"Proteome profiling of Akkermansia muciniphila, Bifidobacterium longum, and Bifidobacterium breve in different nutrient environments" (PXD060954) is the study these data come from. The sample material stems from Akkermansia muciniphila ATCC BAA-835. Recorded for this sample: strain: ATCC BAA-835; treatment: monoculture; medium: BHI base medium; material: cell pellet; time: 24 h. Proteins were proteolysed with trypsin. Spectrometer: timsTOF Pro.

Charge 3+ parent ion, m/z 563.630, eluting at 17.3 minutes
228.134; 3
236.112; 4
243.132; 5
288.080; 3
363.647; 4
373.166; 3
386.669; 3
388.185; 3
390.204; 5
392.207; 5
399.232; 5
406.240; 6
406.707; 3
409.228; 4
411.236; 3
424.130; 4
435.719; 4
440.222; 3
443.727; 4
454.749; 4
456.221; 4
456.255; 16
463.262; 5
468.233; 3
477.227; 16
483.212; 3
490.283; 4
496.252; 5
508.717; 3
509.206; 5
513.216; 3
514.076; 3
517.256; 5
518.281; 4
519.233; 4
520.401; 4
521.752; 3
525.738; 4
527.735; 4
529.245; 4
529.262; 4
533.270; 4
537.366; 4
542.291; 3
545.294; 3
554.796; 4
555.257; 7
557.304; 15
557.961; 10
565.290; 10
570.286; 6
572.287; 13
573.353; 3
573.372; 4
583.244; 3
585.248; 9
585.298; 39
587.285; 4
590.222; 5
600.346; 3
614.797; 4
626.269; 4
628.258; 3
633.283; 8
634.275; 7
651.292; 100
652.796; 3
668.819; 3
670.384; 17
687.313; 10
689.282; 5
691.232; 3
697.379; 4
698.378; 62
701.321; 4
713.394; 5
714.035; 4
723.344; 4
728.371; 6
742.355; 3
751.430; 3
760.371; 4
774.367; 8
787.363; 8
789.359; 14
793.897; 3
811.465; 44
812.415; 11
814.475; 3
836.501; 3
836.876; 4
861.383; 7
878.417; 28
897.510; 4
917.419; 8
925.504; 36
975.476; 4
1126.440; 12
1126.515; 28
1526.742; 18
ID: GRLEELLNISSSNEK (0.99)
Monoisotopic mass: 1687.8741 Da
Explained intensity: 54%
Bonds covered: 8 of 14
Protein: Diadenylate cyclase (dacA, B2UNC7)
Protein's organism: Akkermansia muciniphila
Identified fragments:
651.29,y6
698.38,b6
811.47,b7
585.30,b5
925.50,b8
878.42,y8
670.38,a6
477.23,y4
456.26,b4
557.30,a5
557.96,precursor-NH3+++
633.28,y6-H2O
634.28,y6-NH3
861.38,y8-NH3
406.24,b7++
399.23,RLE internal
243.13,LE internal
496.25,y9++
390.20,y3
463.26,b8++
454.75,b8-NH3++
554.80,b10-NH3++
897.51,a8
228.13,LN internal
373.17,y3-NH3